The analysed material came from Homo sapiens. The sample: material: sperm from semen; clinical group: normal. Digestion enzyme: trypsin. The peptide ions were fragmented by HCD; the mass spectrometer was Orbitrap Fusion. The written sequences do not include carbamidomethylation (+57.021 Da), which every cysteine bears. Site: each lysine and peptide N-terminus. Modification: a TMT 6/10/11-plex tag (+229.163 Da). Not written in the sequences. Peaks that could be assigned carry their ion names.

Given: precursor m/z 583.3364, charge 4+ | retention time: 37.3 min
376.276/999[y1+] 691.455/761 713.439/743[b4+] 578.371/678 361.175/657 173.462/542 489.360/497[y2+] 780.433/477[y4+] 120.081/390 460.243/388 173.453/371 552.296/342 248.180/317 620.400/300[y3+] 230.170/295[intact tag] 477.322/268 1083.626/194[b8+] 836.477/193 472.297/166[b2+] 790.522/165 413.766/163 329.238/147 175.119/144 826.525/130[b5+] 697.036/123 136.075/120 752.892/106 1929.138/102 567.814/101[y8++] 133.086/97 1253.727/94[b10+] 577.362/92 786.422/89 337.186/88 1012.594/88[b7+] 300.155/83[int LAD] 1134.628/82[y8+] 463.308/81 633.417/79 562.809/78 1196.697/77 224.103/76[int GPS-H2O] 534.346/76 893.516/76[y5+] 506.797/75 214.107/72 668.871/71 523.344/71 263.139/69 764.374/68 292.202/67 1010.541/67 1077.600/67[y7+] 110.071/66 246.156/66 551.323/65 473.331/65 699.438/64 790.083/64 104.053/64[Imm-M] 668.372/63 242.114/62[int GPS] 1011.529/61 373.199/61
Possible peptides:
1. ELLQLADALGPSICMLK (near certain, 99%)
PTMs: only the fixed ones
Formula: C98[13C]8H182N22[15N]2O29S2
Calculated mass: 2329.3155 Da
Precursor error: +0.4 ppm
Matched intensity: 37%
Cleavages seen: 12 of 16
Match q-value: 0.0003
Observed mass: 2329.316 Da